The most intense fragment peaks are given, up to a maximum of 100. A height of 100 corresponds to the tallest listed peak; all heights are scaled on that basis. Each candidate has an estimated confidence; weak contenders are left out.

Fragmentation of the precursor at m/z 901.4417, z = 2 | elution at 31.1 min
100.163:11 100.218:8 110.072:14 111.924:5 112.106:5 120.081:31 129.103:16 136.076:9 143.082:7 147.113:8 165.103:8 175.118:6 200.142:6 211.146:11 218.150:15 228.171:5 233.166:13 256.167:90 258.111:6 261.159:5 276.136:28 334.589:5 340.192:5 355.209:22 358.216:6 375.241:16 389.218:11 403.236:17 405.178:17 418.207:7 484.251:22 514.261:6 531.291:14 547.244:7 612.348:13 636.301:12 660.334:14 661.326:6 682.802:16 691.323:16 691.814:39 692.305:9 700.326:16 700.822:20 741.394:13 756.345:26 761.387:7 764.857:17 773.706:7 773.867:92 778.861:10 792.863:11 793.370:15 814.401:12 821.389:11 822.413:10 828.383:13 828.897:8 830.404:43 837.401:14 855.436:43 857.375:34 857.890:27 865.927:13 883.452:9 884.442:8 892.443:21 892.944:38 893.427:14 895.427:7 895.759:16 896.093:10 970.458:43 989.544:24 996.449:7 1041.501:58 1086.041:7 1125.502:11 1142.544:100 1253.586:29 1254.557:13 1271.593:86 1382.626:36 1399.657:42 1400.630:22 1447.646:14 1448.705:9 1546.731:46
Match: AAIFQETADNEKEHAK
Match confidence: 99%
Next best: n/a
Chemical formula: C77H120N22O28; Calculated mass: 1800.8642 Da; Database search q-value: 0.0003; Measured neutral mass: 1800.869 Da; Specificity: one end was not made by the enzyme; Stretches of unproven order: none
Ion assignments: y1 at 147.113, y2 at 218.150, y3 at 355.209, y4 at 484.251, y5 at 612.348, y6 at 741.394, y7 at 855.436, y8 at 970.458, y9 at 1041.501, y10 at 1142.544, y11 at 1271.593, y11(2+) at 636.301, y12 at 1399.657, y12(2+) at 700.326, y13 at 1546.731, y13(2+) at 773.867, y14(2+) at 830.404, y15(2+) at 865.927, b2 at 143.082, b3 at 256.167, b4 at 403.236, b5 at 531.291, b6 at 660.334, b7 at 761.387, b14(2+) at 792.863, b15(2+) at 828.383, y1-18 at 129.103, y2-18 at 200.142, y10-17 at 1125.502, y11-18 at 1253.586, y11-17 at 1254.557, y12-17 at 1382.626, y12-18(2+) at 691.323, y12-17(2+) at 691.814, y13-18(2+) at 764.857, y14-18(2+) at 821.389, b5-17 at 514.261, b8-18 at 814.401, a3 at 228.171, a4 at 375.241, prec-18(2+) at 892.443, prec-17(2+) at 892.944, int IF-28 at 233.166, int QE at 258.111, int IF at 261.159, int FQ at 276.136, int IFQ at 389.218, int FQE at 405.178, imm(H) at 110.072, imm(F) at 120.081, y12(2+) isotope at 700.822, b14(2+) isotope at 793.370

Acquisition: The origin of the sample is Desulfofundulus sp. TPOSR. Sample details: strain: TPOSR (DSM 110707); genome: GCF_011393055.1; material: cells; treatment: lactate (20 mM) as electron donor; time: mid-exponential phase. Cleaved with trypsin. Instrument = Orbitrap Exploris 480; fragmentation = HCD.